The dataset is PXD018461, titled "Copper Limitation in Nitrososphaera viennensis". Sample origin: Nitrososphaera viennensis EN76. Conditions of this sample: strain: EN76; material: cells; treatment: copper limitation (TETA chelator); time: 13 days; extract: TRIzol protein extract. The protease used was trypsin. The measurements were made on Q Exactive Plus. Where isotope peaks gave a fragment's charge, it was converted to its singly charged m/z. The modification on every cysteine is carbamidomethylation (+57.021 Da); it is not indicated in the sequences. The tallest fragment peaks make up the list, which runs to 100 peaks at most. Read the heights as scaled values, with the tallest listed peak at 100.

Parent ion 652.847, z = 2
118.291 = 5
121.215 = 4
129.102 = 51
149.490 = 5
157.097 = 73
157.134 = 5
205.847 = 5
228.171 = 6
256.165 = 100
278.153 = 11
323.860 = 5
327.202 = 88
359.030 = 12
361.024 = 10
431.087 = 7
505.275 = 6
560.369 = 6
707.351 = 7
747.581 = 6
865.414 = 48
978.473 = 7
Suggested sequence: (carb)-IVALSASDNLMK
Est. probability: 0.90
Elemental formula: C55H97N15O19S; Theoretical neutral mass: 1303.6806 Da; Explained intensity: 85%; Bond coverage: 7 of 11; Source protein: Putative [LysW]-L-2-aminoadipate/[LysW]-L-glutamate phosphate reductase (argC, A0A060HRX8); Protein positions: 309-320; Protein's organism: Nitrososphaera viennensis; Neutral mass: 1303.679 Da; Residues the ladder does not order: S5-A6, S7-D8, N9-L10, M11-K12
Fragment annotation:
129.102: a1
157.097: b1
228.171: a2
256.165: b2
278.153: y2
327.202: b3
505.275: y4
707.351: y6
865.414: y8
978.473: y9